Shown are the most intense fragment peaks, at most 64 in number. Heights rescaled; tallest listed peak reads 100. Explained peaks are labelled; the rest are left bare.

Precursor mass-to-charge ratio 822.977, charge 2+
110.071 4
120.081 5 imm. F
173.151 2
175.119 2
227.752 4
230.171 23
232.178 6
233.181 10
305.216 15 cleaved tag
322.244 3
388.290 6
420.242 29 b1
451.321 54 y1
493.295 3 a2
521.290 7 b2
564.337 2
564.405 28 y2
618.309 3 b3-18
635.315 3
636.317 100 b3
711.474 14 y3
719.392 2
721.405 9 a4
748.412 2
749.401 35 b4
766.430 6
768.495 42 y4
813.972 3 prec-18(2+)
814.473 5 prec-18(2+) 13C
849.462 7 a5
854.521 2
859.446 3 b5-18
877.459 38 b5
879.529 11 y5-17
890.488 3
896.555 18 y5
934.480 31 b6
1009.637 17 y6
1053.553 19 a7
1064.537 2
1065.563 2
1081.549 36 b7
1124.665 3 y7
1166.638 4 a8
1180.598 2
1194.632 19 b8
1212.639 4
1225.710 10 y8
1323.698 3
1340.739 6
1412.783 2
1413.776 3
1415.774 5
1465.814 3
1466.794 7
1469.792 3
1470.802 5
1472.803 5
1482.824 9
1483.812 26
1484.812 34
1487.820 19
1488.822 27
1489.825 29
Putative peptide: [TMTpro]-DTDIQGFLK[TMTpro] [99%]
Modifications: a TMTpro tag on the N-terminus and a TMTpro tag on K9
Molecular formula: C62[13C]14H123N13[15N]4O22
Monoisotopic mass: 1643.9380 Da
Explained intensity: 67%
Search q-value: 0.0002
From protein: Nuclear pore complex protein Nup93 (NUP93, Q8N1F7)
Location: 95-103
Taxon: Homo sapiens
Precursor neutral mass: 1643.939 Da
Residues whose order the peaks leave open: none

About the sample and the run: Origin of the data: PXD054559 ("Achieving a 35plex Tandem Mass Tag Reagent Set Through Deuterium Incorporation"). Sample from Homo sapiens. Conditions of this sample: material: cells. Digestion protease: trypsin. Note that fragmentation was by HCD.